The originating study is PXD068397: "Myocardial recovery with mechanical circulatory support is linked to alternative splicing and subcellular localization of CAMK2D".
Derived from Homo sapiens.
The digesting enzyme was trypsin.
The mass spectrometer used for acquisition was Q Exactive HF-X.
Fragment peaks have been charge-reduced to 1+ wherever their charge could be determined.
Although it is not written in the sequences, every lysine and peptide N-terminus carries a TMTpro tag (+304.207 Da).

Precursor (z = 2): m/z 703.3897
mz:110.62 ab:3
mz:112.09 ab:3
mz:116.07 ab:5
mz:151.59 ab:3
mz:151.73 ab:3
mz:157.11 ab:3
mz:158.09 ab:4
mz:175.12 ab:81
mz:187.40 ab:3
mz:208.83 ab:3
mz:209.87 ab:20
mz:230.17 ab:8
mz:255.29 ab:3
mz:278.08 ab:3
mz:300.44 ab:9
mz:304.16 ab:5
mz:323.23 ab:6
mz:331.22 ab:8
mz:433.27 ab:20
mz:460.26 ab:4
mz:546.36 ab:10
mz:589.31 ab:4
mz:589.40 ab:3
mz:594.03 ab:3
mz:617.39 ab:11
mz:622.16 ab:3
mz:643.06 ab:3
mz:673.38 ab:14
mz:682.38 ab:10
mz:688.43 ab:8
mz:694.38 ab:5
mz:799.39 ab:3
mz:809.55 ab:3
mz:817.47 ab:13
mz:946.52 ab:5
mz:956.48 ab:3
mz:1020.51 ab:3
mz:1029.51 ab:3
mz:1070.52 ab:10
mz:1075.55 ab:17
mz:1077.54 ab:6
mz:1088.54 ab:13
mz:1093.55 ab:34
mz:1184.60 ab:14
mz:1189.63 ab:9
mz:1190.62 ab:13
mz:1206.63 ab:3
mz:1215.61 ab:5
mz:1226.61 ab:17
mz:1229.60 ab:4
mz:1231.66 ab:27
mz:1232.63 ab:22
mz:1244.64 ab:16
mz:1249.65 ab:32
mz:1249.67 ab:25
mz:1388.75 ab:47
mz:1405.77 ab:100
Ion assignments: 175.12 y1, 331.22 y2, 460.26 y3, 589.31 y4, 433.27 b1, 546.36 b2, 617.39 b3, 688.43 b4, 817.47 b5, 946.52 b6, 1231.66 b8, 157.11 y1-18, 158.09 y1-17, 956.48 y8-17, 589.40 a3, 694.38 precursor-18(2+), 1405.77 precursor, 112.09 imm(R-17)
ID: QLAAEEERR (99%)
Modifications: only the fixed ones
Formula: C52[13C]7H101N17[15N]2O20
Calculated mass: 1404.7646 Da
Share of listed intensity explained: 44%
Cleavages seen: 8 of 8
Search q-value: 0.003
Protein's organism: Homo sapiens
Residues whose order the peaks leave open: none